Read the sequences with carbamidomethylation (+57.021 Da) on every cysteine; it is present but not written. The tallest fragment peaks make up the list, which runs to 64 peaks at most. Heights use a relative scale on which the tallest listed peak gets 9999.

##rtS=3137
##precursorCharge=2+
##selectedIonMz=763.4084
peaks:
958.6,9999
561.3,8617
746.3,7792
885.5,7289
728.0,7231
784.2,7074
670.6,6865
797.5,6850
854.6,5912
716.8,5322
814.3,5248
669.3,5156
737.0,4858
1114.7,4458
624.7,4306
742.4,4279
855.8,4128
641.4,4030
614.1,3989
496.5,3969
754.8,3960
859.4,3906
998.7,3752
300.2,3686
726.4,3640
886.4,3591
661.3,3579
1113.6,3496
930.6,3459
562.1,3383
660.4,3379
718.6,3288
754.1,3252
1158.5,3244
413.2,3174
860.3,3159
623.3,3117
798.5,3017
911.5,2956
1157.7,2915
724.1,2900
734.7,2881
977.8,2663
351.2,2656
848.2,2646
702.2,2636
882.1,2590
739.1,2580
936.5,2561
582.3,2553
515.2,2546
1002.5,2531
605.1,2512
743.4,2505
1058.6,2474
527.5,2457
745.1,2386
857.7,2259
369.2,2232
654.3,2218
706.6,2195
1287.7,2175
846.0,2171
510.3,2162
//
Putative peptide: SVLLDLTDSNVESK(+6) - very strong, 99%
PTMs: a heavy SILAC label on K14
Calculated mass: 1524.7978 Da
Matched intensity: 34%
Bonds covered: 10 of 13
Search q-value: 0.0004
Measured neutral mass: 1524.802 Da
Stretches of unproven order: S1-V2, E12-K14
Marked peaks: 369.2 y3 +ESK(+6); 582.3 y5 +NV; 669.3 y6 +S; 784.2 y7 +D; 885.5 y8 +T; 998.7 y9 +L; 1113.6 y10 +D; 614.1 y11^2 +L; 670.6 y12^2 +L; 300.2 b3 +SVL; 413.2 b4 +L; 641.4 b6 +DL; 742.4 b7 +T; 857.7 b8 +D; 1058.6 b10 +SN; 1157.7 b11 +V; 351.2 y3-H2O; 510.3 b5-H2O; 623.3 b6-H2O; 754.8 precursor-H2O^2; 743.4 b7 isotope; 886.4 y8 isotope

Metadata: Organism of origin: Mus musculus. Sample details: treatment: pulsed SILAC heavy lysine diet. Digestion: trypsin. The experiment used CID for fragmentation. Fragment masses are of low resolution, good to about 0.5 m/z.